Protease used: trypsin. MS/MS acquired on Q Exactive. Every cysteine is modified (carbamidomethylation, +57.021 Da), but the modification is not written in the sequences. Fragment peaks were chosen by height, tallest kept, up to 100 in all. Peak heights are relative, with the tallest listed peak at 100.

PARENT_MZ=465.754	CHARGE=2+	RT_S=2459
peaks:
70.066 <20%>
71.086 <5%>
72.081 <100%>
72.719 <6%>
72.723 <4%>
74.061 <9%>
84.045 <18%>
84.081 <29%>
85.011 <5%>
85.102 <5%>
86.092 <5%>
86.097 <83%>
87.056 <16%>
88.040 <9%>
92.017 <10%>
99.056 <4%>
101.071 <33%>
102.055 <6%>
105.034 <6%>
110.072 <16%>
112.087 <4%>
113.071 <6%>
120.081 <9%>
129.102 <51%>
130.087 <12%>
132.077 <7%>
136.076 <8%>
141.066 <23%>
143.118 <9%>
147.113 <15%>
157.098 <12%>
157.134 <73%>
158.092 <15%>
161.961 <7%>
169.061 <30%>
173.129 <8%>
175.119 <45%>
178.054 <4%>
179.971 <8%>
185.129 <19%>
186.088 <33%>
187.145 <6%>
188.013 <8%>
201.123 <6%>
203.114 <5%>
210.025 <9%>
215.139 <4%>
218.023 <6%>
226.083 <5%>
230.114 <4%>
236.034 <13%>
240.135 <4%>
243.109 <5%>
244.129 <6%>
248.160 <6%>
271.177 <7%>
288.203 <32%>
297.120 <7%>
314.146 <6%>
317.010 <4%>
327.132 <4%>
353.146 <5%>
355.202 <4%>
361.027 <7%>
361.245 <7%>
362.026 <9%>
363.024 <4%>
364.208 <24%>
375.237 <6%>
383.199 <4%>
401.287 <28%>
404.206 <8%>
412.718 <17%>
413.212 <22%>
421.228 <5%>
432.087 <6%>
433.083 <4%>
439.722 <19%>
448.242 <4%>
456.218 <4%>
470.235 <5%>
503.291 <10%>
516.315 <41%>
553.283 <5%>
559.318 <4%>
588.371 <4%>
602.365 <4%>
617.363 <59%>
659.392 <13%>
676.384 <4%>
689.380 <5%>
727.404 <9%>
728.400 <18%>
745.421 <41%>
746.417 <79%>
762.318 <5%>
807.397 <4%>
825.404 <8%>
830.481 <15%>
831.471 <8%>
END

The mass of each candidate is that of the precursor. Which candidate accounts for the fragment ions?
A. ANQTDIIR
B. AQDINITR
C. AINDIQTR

Answer A: ANQTDIIR. Tally of matched b and y ions: 8 for A, 2 for B and 2 for C.

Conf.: almost certain
Fragment assignments: 175.119 -> y(1); 288.203 -> y(2); 401.287 -> y(3); 516.315 -> y(4); 617.363 -> y(5); 745.421 -> y(6); 186.088 -> b(2); 314.146 -> b(3); 271.177 -> y(2)-NH3; 727.404 -> y(6)-H2O; 728.400 -> y(6)-NH3; 364.208 -> y(6)-H2O^2; 421.228 -> y(7)-H2O^2; 169.061 -> b(2)-NH3; 297.120 -> b(3)-NH3; 158.092 -> a(2); 74.061 -> imm T; 84.045 -> imm Q-NH3; 86.097 -> imm L/I; 87.056 -> imm N; 88.040 -> imm D; 101.071 -> imm Q; 112.087 -> imm R-NH3